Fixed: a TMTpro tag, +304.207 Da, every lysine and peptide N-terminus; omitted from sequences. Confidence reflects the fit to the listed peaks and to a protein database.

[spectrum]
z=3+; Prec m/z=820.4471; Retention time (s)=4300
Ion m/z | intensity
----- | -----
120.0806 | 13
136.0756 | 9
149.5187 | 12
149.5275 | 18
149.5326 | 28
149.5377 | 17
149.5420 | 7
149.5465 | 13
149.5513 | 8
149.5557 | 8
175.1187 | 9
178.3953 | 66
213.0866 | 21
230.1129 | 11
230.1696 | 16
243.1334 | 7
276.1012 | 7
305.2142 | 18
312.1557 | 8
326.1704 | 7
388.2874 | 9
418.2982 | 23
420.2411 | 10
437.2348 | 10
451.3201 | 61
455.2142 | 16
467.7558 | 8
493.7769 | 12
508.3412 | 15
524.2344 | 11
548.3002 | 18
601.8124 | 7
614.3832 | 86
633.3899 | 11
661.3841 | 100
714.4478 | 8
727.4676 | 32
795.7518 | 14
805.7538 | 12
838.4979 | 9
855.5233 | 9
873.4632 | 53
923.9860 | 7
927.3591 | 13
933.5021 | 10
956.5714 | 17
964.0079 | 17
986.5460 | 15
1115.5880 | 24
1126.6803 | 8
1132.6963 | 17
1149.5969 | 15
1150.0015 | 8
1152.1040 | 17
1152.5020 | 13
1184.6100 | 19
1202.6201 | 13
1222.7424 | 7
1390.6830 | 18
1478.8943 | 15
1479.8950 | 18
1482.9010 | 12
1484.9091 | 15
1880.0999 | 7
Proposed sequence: DQLPDLESMGLTQLYK
Chance of being right: 99%
PTMs: only the fixed ones
Share of listed intensity explained: 52%
Backbone bonds with an ion: 14 of 15
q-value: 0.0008
Protein match: Mediator of RNA polymerase II transcription subunit 7 (MED7, Q08278)
Species: Saccharomyces cerevisiae
Residues the ladder does not order: P4-D5
Fragment ions: 451.3201 -> y1; 614.3832 -> y2; 727.4676 -> y3; 855.5233 -> y4; 956.5714 -> y5; 1126.6803 -> y7; 420.2411 -> b1; 548.3002 -> b2; 661.3841 -> b3; 873.4632 -> b5; 986.5460 -> b6; 1115.5880 -> b7; 1202.6201 -> b8; 1390.6830 -> b10; 838.4979 -> y4-NH3; 1184.6100 -> b8-H2O; 633.3899 -> a3; 213.0866 -> internal-PD; 230.1129 -> internal-TQ; 243.1334 -> internal-LE; 276.1012 -> internal-SMG; 326.1704 -> internal-LPD; 455.2142 -> internal-PDLE; 136.0756 -> imm(Y); 305.2142 -> whole tag

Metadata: This sample is of Saccharomyces cerevisiae origin. Cells harvested by centrifugation, rinsed with 20% TCA, digested, TMT-labelled and multiplexed; proteome and phosphopeptide-enriched fractions analysed on Orbitrap Fusion Lumos and Orbitrap Eclipse. Conditions of this sample: strain: W303; material: cells; genotype: wild type; medium: YEPD (yeast extract, peptone, glucose); method: TMT isobaric labelling. Cleavage enzyme: trypsin. How were the ions fragmented? By HCD.